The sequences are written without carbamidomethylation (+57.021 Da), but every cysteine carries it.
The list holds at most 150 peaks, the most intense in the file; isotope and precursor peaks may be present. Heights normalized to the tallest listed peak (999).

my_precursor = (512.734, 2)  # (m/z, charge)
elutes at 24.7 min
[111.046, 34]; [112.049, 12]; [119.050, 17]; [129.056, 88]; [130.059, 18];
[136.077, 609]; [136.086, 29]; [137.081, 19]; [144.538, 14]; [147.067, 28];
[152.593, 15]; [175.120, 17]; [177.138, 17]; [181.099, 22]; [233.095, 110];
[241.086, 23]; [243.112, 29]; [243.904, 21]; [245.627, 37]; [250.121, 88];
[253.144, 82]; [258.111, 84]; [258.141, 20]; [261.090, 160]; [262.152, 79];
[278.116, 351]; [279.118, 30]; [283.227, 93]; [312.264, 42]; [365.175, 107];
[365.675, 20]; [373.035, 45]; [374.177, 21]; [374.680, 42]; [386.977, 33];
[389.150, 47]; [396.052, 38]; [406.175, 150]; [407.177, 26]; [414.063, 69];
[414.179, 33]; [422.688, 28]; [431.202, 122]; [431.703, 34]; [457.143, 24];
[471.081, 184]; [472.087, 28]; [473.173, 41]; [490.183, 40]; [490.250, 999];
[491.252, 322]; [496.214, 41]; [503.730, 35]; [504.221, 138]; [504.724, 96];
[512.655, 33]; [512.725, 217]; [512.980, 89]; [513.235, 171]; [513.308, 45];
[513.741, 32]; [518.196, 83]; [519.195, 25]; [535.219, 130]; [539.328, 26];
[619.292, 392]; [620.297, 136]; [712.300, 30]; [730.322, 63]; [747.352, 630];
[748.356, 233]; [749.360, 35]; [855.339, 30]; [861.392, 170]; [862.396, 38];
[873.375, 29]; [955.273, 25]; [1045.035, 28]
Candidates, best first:
1) YNQEPMSR [very strong]
Mods: none
Backbone bonds with an ion: 6 of 7
Neutral mass: 1023.453 Da
Residues whose order the peaks leave open: P5-M6
Identified fragments: 175.120 y1 +R; 262.152 y2 +S; 490.250 y4 +PM; 245.627 y4++; 619.292 y5 +E; 747.352 y6 +Q; 374.177 y6++; 861.392 y7 +N; 431.202 y7++; 278.116 b2 +YN; 406.175 b3 +Q; 535.219 b4 +E; 730.322 y6-NH3; 365.175 y6-H2O++; 422.688 y7-NH3++; 261.090 b2-NH3; 389.150 b3-NH3; 518.196 b4-NH3; 250.121 a2; 503.730 precursor-H2O++; 504.221 precursor-NH3++; 243.112 internal NQ; 258.111 internal QE; 136.077 imm(Y); 137.081 imm(Y) isotope; 279.118 b2 isotope; 365.675 y6-H2O++ isotope; 407.177 b3 isotope; 431.703 y7++ isotope; 491.252 y4 isotope; 504.724 precursor-NH3++ isotope; 519.195 b4-NH3 isotope; 620.297 y5 isotope; 748.356 y6 isotope; 749.360 y6 2nd isotope; 862.396 y7 isotope

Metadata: This one is from Homo sapiens. MS2 fragmentation method: HCD.